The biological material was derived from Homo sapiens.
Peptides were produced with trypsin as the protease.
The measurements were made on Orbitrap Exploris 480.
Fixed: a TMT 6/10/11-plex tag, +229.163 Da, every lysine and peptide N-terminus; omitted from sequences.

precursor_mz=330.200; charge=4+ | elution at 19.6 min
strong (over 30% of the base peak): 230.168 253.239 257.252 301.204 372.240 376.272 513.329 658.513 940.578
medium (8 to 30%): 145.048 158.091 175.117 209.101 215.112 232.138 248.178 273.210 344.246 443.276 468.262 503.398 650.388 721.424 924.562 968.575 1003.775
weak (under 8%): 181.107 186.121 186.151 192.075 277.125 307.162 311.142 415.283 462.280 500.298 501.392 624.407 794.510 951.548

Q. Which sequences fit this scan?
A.
* AAAGPAHHK - confident

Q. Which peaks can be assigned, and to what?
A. 181.107 int AH-CO; 209.101 int AH; 230.168 whole tag; 273.210 a1; 301.204 b1; 344.246 a2; 372.240 b2; 376.272 y1; 415.283 a3; 443.276 b3; 500.298 b4; 513.329 y2; 650.388 y3; 721.424 y4

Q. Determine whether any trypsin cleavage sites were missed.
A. No.

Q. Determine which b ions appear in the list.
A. b1, b2, b3 and b4.